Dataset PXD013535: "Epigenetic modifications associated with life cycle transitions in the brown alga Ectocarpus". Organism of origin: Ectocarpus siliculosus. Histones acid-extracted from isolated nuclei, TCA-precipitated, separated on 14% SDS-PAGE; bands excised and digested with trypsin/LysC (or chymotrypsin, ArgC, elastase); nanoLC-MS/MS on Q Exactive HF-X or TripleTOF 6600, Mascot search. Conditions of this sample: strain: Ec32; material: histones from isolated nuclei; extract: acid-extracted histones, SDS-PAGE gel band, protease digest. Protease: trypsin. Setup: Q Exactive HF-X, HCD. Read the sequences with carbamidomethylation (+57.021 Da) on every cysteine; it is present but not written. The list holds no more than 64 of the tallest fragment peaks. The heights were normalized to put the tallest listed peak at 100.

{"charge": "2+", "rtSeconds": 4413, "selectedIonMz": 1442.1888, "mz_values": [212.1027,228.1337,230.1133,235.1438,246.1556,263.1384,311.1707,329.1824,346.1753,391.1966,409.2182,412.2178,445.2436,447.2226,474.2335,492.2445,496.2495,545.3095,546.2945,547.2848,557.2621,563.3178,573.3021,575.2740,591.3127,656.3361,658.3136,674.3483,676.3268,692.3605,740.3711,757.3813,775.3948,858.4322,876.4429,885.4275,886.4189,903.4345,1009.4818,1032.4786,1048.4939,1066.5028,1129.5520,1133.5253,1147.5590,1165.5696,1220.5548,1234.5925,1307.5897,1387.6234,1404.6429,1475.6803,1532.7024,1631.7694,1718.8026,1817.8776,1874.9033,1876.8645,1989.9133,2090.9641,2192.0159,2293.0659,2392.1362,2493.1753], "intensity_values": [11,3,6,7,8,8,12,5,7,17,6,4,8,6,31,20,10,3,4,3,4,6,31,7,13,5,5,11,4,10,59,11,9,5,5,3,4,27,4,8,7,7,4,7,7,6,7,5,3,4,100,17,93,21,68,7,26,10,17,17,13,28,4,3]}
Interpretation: YVQTVTTTDGVSVGAPSSTEYPFSYAR
How sure: firm
Not ruled out: none
Chemical formula: C128H191N31O45
Calculated mass: 2882.3610 Da
Error: +0.7 ppm
Explained intensity: 89%
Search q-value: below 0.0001
Protein match: Uncharacterized protein (Esi_0317_0029, D7FWX7)
Protein's organism: Ectocarpus siliculosus
Precursor neutral mass: 2882.363 Da
Marked peaks: y2 at 246.1556; y3 at 409.2182; y4 at 496.2495; y6 at 740.3711; y7 at 903.4345; y8 at 1032.4786; y9 at 1133.5253; y10 at 1220.5548; y11 at 1307.5897; y12 at 1404.6429; y13 at 1475.6803; y14 at 1532.7024; y15 at 1631.7694; y16 at 1718.8026; y17 at 1817.8776; y18 at 1874.9033; y19 at 1989.9133; y20 at 2090.9641; y21 at 2192.0159; y22 at 2293.0659; y23 at 2392.1362; y24 at 2493.1753; b2 at 263.1384; b3 at 391.1966; b4 at 492.2445; b5 at 591.3127; b6 at 692.3605; b9 at 1009.4818; b10 at 1066.5028; b11 at 1165.5696; y7-H2O at 885.4275; y12-NH3 at 1387.6234; b4-H2O at 474.2335; b5-H2O at 573.3021; b6-H2O at 674.3483; b7-H2O at 775.3948; b8-H2O at 876.4429; b10-H2O at 1048.4939; b11-H2O at 1147.5590; b12-H2O at 1234.5925; a2 at 235.1438; a5 at 563.3178; internal QT-H2O at 212.1027; internal VQ at 228.1337; internal QT at 230.1133; internal VQT-H2O at 311.1707; internal VQT at 329.1824